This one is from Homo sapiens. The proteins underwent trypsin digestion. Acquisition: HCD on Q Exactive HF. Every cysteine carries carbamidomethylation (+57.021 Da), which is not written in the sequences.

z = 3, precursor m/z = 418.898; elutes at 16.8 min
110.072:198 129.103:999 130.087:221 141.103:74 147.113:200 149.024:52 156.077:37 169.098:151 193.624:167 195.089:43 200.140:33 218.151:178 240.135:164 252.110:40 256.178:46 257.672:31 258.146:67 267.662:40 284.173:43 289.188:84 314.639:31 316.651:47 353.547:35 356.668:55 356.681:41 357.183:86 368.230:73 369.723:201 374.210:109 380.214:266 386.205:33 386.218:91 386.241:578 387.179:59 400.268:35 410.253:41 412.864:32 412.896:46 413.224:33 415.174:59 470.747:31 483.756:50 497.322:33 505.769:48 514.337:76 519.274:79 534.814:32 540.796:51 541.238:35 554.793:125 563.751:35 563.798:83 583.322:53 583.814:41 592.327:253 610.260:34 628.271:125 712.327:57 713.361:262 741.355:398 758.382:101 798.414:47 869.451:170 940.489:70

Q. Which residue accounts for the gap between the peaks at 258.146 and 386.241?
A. Subtraction gives 128.095, which matches the residue mass of lysine (K) (128.095).

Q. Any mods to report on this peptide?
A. No.

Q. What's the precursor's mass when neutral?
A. With 1.00728 as the proton mass, (m/z − 1.00728) × 3 = 1253.672 Da.

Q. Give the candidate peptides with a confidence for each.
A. KEKAQEEPPAK 0.90

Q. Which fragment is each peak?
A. y1 = 147.113; y2 = 218.151; y7 = 798.414; y8 = 869.451; y10^2+ = 563.798; b2 = 258.146; b3 = 386.241; b3^2+ = 193.624; b8 = 940.489; b8^2+ = 470.747; b9^2+ = 519.274; b10^2+ = 554.793; y1-H2O = 129.103; y1-NH3 = 130.087; y2-H2O = 200.140; b2-H2O = 240.135; b3-H2O = 368.230; b5-H2O^2+ = 284.173; parent-H2O^3+ = 412.896; parent-NH3^3+ = 413.224

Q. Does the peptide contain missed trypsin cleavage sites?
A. The number of missed sites is 2: after K1 and K3.

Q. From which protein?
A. Apoptotic chromatin condensation inducer in the nucleus (ACIN1, Q9UKV3), residues 1199 to 1209.

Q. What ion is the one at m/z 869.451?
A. The peak at m/z 869.451 is the ion y8, which here means the last 8 residues (AQEEPPAK), charge 1+.